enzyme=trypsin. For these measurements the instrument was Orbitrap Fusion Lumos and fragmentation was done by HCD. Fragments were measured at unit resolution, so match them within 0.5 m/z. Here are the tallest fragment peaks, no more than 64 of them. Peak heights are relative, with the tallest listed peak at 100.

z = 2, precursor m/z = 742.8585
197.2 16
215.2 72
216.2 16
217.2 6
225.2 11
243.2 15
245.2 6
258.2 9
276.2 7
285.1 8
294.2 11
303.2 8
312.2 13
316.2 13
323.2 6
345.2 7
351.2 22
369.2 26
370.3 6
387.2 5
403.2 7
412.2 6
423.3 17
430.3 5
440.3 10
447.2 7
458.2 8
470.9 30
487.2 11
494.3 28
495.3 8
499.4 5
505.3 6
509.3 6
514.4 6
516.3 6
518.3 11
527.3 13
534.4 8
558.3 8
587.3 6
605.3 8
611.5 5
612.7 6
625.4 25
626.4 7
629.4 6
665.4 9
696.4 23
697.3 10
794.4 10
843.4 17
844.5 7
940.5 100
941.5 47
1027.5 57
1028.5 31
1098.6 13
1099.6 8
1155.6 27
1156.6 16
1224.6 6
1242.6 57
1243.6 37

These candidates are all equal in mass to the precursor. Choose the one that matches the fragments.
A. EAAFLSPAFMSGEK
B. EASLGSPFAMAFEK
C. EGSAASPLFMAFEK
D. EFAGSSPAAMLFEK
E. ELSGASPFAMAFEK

Best fit: E
Number of matched b and y ions: 1 for A, 11 for B, 5 for C, 3 for D and 16 for E.

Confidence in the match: secure
Labelled peaks: 276.2: y2, 423.3: y3, 494.3: y4, 625.4: y5, 696.4: y6, 843.4: y7, 940.5: y8, 470.9: y8++, 1027.5: y9, 514.4: y9++, 1098.6: y10, 1155.6: y11, 1242.6: y12, 243.2: b2, 387.2: b4, 458.2: b5, 258.2: y2-H2O, 505.3: y9-H2O++, 1224.6: y12-H2O, 225.2: b2-H2O, 312.2: b3-H2O, 369.2: b4-H2O, 440.3: b5-H2O, 527.3: b6-H2O, 215.2: a2, 430.3: a5, 370.3: b4-H2O isotope, 495.3: y4 isotope, 626.4: y5 isotope, 697.3: y6 isotope, 844.5: y7 isotope, 941.5: y8 isotope, 1028.5: y9 isotope, 1099.6: y10 isotope, 1156.6: y11 isotope, 1243.6: y12 isotope